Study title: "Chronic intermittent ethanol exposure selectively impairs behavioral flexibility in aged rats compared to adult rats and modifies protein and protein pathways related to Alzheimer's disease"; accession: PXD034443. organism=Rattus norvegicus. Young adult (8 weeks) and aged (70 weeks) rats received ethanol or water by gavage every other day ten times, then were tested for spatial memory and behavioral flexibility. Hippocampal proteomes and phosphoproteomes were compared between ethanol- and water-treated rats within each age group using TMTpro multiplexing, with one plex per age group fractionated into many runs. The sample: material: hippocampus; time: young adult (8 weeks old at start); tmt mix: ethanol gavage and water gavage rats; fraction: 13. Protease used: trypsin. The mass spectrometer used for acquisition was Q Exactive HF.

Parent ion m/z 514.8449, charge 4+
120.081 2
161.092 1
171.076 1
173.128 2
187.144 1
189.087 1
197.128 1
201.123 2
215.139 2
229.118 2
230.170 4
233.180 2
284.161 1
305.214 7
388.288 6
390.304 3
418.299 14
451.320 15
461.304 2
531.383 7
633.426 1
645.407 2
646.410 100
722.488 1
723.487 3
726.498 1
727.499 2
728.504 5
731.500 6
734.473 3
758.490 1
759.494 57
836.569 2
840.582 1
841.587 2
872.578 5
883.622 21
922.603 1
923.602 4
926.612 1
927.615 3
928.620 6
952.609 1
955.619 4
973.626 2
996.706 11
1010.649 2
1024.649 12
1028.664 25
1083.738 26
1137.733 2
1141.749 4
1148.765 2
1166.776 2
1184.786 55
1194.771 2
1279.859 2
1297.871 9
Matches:
#1 [TMTpro]-ILDIITSLK[TMTpro]K[TMTpro] 99%
Calculated mass: 2055.3489 Da; Precursor error: +0.8 ppm; Cleavages seen: 9 of 9; Observed mass: 2055.350 Da; Residues the ladder does not order: none
Ion assignments:
161.092 → internal-TS-CO
171.076 → internal-TS-H2O
173.128 → internal-SL-CO
187.144 → internal-IT-CO
189.087 → internal-TS
197.128 → internal-IT-H2O
201.123 → internal-SL
215.139 → internal-IT
229.118 → internal-LD
305.214 → intact tag
390.304 → a1
418.299 → b1
451.320 → y1
531.383 → b2
633.426 → internal-SLK[TMTpro]
646.410 → b3
731.500 → a4
734.473 → internal-TSLK[TMTpro]
759.494 → b4
872.578 → b5
883.622 → y2
955.619 → b6-H2O
973.626 → b6
996.706 → y3
1083.738 → y4
1166.776 → y5-H2O
1184.786 → y5
1279.859 → y6-H2O
1297.871 → y6